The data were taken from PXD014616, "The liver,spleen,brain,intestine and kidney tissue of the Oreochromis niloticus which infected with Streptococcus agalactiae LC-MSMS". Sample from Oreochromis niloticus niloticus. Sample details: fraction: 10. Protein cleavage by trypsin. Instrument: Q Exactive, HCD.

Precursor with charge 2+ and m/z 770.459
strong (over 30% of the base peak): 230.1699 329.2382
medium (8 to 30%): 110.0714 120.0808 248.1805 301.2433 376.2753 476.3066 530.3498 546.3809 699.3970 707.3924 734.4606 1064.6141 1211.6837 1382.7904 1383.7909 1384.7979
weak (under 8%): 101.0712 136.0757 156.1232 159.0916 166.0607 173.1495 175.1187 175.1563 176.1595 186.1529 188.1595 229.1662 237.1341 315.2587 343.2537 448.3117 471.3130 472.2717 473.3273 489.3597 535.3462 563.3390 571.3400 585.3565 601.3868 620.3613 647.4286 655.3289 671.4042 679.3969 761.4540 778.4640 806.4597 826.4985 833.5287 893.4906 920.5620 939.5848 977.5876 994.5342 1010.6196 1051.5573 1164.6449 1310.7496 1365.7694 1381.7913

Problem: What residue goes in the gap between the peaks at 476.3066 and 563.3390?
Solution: The gap amounts to 87.0324; the matching residue is serine (S) at residue mass 87.0320.

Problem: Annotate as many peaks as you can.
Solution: 376.2753 -> y1; 489.3597 -> y2; 546.3809 -> y3; 647.4286 -> y4; 734.4606 -> y5; 833.5287 -> y6; 920.5620 -> y7; 977.5876 -> y8; 1064.6141 -> y9; 1211.6837 -> y10; 329.2382 -> b1; 476.3066 -> b2; 563.3390 -> b3; 620.3613 -> b4; 707.3924 -> b5; 806.4597 -> b6; 893.4906 -> b7; 994.5342 -> b8; 1051.5573 -> b9; 1164.6449 -> b10; 301.2433 -> a1; 448.3117 -> a2; 535.3462 -> a3; 679.3969 -> a5; 778.4640 -> a6; 761.4540 -> precursor-18^2+; 120.0808 -> immonium F; 230.1699 -> cleaved tag

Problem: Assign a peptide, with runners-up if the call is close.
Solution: {"(+229.16)-VFSGSVSTGLK(+229.16)": "near certain, 99%"}

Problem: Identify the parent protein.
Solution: Eukaryotic translation elongation factor 2 (EEF2, A0A669D405), residues 416 to 426.

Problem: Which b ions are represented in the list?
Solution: b1, b2, b3, b4, b5, b6, b7, b8, b9 and b10.

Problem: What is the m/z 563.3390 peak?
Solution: The signal at m/z 563.3390 is annotated b3: the first 3 residues (VFS), charge 1+.

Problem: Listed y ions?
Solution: y1, y2, y3, y4, y5, y6, y7, y8, y9 and y10.